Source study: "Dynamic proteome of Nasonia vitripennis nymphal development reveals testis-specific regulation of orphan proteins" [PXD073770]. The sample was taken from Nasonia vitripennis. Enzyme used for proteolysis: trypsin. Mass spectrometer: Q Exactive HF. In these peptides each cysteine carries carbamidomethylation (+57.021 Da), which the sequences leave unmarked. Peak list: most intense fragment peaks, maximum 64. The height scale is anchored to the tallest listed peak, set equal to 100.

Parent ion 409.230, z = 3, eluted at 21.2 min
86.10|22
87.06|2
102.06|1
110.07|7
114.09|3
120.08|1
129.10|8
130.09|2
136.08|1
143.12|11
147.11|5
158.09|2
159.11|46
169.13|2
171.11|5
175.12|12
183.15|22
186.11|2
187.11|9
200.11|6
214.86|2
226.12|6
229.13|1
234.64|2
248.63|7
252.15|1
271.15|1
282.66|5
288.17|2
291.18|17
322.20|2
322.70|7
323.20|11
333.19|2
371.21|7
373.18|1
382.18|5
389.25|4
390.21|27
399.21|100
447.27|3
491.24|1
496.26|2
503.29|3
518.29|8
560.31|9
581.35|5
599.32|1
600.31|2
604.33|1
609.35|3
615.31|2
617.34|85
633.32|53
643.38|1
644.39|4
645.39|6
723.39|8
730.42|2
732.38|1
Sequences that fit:
  RGGQPIGGLGSAR (high)
PTMs: none; Chemical formula: C50H88N20O16; Calculated monoisotopic mass: 1224.6687 Da; Intensity explained: 57%; Cleavages seen: 9 of 12; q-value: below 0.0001; Residues the ladder does not order: R1-G3, S11-A12
Peak identities:
86.10|22 = imm L/I
87.06|2 = unassigned
102.06|1 = unassigned
110.07|7 = unassigned
114.09|3 = unassigned
120.08|1 = unassigned
129.10|8 = unassigned
130.09|2 = unassigned
136.08|1 = unassigned
143.12|11 = internal-IG-CO
147.11|5 = unassigned
158.09|2 = y1-NH3
159.11|46 = unassigned
169.13|2 = unassigned
171.11|5 = internal-IG
175.12|12 = y1
183.15|22 = unassigned
186.11|2 = unassigned
187.11|9 = unassigned
200.11|6 = b4²⁺
214.86|2 = unassigned
226.12|6 = unassigned
229.13|1 = y2-NH3
234.64|2 = unassigned
248.63|7 = b5²⁺
252.15|1 = y5²⁺
271.15|1 = b3
282.66|5 = unassigned
288.17|2 = unassigned
291.18|17 = unassigned
322.20|2 = unassigned
322.70|7 = unassigned
323.20|11 = unassigned
333.19|2 = y3
371.21|7 = a4
373.18|1 = y4-NH3
382.18|5 = b4-NH3
389.25|4 = unassigned
390.21|27 = y4
399.21|100 = b4
447.27|3 = unassigned
491.24|1 = unassigned
496.26|2 = b5
503.29|3 = y5
518.29|8 = unassigned
560.31|9 = y6
581.35|5 = a6
599.32|1 = y7-H2O
600.31|2 = y7-NH3
604.33|1 = unassigned
609.35|3 = b6
615.31|2 = unassigned
617.34|85 = y7
633.32|53 = unassigned
643.38|1 = unassigned
644.39|4 = unassigned
645.39|6 = unassigned
723.39|8 = b8
730.42|2 = y8
732.38|1 = unassigned
Probably co-isolated: SVDETLR, 2+, precursor 410.21. Ions: b2 187.11, y3 389.25, y4 518.29, y5 633.32, y6 732.38